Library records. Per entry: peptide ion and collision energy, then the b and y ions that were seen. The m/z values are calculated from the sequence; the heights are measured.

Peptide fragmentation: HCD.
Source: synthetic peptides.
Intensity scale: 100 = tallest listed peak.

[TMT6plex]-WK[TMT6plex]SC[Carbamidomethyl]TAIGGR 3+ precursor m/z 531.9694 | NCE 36
175.1190	71	y1
387.2574	29	b2^2
473.2831	14	y5
510.7887	14	b4^2
561.3125	43	b5^2
574.3307	14	y6
589.8293	43	y9^2
596.8311	100	b6^2
653.3731	43	b7^2
681.8839	29	b8^2
710.3946	43	b9^2
734.3614	14	y7
821.3934	29	y8

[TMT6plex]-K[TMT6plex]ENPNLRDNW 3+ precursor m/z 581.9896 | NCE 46
205.0972	6	y1
294.2177	15	b1^2
319.1401	1	y2
358.7390	39	b2^2
415.7604	100	b3^2
464.2868	16	b4^2
521.3083	68	b5^2
577.8503	17	b6^2
587.4281	7	b1
590.2681	6	y4
703.3522	8	y5
716.4707	5	b2
770.4358	2	b9^2
817.3951	6	y6
830.5136	11	b3
914.4479	25	y7
1028.4908	11	y8
1041.6094	3	b5
1157.5334	7	y9

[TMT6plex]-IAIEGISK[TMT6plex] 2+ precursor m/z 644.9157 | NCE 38
343.2543	85	b1
376.2757	33	y1
414.2914	100	b2
463.3078	61	y2
527.3754	45	b3
576.3918	13	y3
633.4133	68	y4
656.4180	44	b4
713.4395	35	b5
762.4559	49	y5
826.5236	23	b6
875.5400	32	y6
913.5556	8	b7
946.5771	61	y7

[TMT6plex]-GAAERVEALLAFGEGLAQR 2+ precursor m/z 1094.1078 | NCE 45
175.1190	100	y1
287.1917	39	b1
303.1775	13	y2
358.2288	51	b2
374.2146	12	y3
429.2659	45	b3
487.2987	6	y4
544.3202	49	y5
558.3085	35	b4
563.8245	35	b9^2
620.3666	36	b10^2
655.8851	41	b11^2
714.4096	14	b5
729.4193	14	b12^2
730.3842	16	y7
757.9301	23	b13^2
815.4572	7	y15^2
822.4514	20	b14^2
850.9621	17	b15^2
877.4526	12	y8
942.5206	25	b7
948.4897	14	y9
1013.5577	8	b8
1061.5739	8	y10
1126.6418	15	b9
1174.6578	10	y11
1239.7258	14	b10
1245.6949	16	y12
1310.7629	9	b11
1374.7375	10	y13
1473.8060	8	y14

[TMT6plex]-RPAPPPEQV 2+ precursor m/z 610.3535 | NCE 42
118.0863	3	y1
246.1448	5	y2
326.2106	64	b4^2
374.7370	100	b5^2
375.1874	2	y3
386.2713	15	b1
423.2634	23	b6^2
472.2402	3	y4
483.3241	3	b2
487.7847	34	b7^2
551.8140	14	b8^2
554.3612	13	b3
569.2930	20	y5
651.4139	3	b4
666.3457	12	y6
748.4667	1	b5
974.5621	12	b7

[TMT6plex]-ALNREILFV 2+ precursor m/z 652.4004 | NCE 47
118.0863	6	y1
265.1547	39	y2
301.2073	98	b1
342.7213	67	b4^2
407.2426	56	b5^2
414.2914	100	b2
463.7847	25	b6^2
520.3267	12	b7^2
528.3343	53	b3
593.8609	5	b8^2
776.4665	5	y6
813.4780	9	b5
926.5621	6	b6
1003.5935	8	y8

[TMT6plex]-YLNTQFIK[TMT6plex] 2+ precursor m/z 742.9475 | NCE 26
376.2757	100	y1
393.2336	68	b1
489.3598	42	y2
506.3176	44	b2
620.3605	35	b3
636.4282	47	y3
721.4082	32	b4
764.4868	19	y4
849.4668	31	b5
865.5345	32	y5
979.5774	61	y6
996.5352	32	b6
1092.6615	46	y7
1109.6193	45	b7